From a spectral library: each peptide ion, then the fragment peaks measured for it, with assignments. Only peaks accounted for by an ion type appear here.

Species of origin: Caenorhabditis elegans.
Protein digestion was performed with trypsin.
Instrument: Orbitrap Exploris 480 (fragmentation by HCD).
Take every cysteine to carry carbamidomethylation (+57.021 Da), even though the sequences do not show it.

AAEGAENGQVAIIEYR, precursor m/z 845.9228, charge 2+
(764.4255;100) (y6+)
(1162.6149;82) (y10+)
(1048.5726;74) (y9+)
(580.3065;74) (y4+)
(1291.6606;67) (y11+)
(863.4945;58) (y7+)
(467.2218;46) (y3+)
(338.1800;46) (y2+)
(693.3914;43) (y5+)
(143.0801;34) (b2+)
(1419.7223;28) (y13+)
(991.5479;26) (y8+)
(258.1071;24) (internal AEG)
(329.1425;21) (b4+)
(1362.6974;17) (y12+)
(175.1181;15) (y1+)
(400.1811;14) (b5+)
(201.0863;12) (internal AE)
(311.1338;12) (b4-H2O+)
(529.2208;11) (b6+)
(187.0706;10) (internal EG)
(1274.6477;9) (y11-NH3+)
(1145.5870;9) (y10-NH3+)
(1031.5476;8) (y9-NH3+)
(1402.6832;7) (y13-NH3+)
(910.3865;7) (b10-NH3+)
(511.2104;7) (b6-H2O+)
(837.4168;7) (precursor-NH3++)
(643.2701;7) (b7+)
(1273.6525;6) (y11-H2O+)
(1530.7389;6) (y14-H2O+)
(501.2241;6) (a6+)
(998.4382;6) (b11+)
(811.3105;6) (b9-NH3+)
(836.9053;6) (precursor-H2O++)
(626.2366;5) (b7-NH3+)
(129.0658;5) (internal GA)
(272.1233;5) (b3+)
(429.1706;5) (internal ENGQ)
(387.1513;5) (internal EGAE)
Confidence: high

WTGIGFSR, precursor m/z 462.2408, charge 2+
(636.3419;100) (y6+)
(159.0908;87) (imm W)
(737.3884;55) (y7+)
(466.2367;45) (y4+)
(579.3204;30) (y5+)
(120.0801;25) (imm F)
(290.1646;24) (y5++)
(288.1330;18) (b2+)
(260.1387;12) (a2+)
(175.1182;11) (y1+)
(262.1505;11) (y2+)
(453.7239;9) (precursor-NH3++)
(409.2172;9) (y3+)
(619.3203;7) (y6-NH3+)
Confidence: high